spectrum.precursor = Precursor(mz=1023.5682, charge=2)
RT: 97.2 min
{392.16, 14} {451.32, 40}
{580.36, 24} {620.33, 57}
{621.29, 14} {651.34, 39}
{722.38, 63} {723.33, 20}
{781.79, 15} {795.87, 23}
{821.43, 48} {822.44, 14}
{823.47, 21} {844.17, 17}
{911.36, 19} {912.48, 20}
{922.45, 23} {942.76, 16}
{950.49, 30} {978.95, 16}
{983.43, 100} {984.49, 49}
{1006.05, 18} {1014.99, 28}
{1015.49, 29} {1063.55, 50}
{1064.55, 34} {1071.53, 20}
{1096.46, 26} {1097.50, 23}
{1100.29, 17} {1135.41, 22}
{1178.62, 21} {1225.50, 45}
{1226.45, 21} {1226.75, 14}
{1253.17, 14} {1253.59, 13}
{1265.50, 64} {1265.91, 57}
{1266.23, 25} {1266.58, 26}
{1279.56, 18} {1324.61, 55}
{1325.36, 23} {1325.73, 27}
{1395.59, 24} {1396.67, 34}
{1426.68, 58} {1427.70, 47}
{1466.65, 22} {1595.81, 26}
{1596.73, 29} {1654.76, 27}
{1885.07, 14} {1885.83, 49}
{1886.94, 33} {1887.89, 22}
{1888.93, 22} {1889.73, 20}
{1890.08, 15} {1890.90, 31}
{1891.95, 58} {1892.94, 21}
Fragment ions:
| m/z | ion |
|---|---|
| 451.32 | y1 |
| 580.36 | y2 |
| 651.34 | y3 |
| 722.38 | y4 |
| 821.43 | y5 |
| 950.49 | y6 |
| 1063.55 | y7 |
| 1178.62 | y8 |
| 1279.56 | y9 |
| 1426.68 | y10 |
| 1654.76 | y12 |
| 392.16 | b1 |
| 620.33 | b3 |
| 983.43 | b6 |
| 1096.46 | b7 |
| 1225.50 | b8 |
| 1324.61 | b9 |
| 1395.59 | b10 |
| 1466.65 | b11 |
| 1595.81 | b12 |
| 1015.49 | parent-NH3(2+) |
| 621.29 | b3 13C |
| 723.33 | y4 13C |
| 822.44 | y5 13C |
| 984.49 | b6 13C |
| 1064.55 | y7 13C |
| 1226.45 | b8 13C |
| 1427.70 | y10 13C |
| 1596.73 | b12 13C |
Putative peptide: [TMTpro]-SLDFTDLEVAAEK[TMTpro] (secure, 99%)
Modified residues: a TMTpro tag on the N-terminus and a TMTpro tag on K13 | Calculated mass: 2045.1178 Da | Intensity explained: 54% | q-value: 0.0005 | Source protein: Angiotensinogen (AGT, G7MFR4) | Stretches of unproven order: L2-D3

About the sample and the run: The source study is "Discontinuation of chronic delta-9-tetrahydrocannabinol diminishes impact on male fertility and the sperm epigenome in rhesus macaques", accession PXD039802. The sample under study is from Macaca mulatta. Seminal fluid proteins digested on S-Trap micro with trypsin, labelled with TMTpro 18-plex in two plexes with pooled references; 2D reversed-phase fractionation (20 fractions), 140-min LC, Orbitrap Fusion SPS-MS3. Recorded for this sample: run type: fraction series; material: seminal fluid; mixed conditions: pre-THC, moderate THC, heavy THC and post-discontinuation samples plus pooled reference. For digestion, trypsin was used. Mass spectrometer: Orbitrap Fusion. Low-resolution MS/MS; allow 0.5 m/z on fragment masses.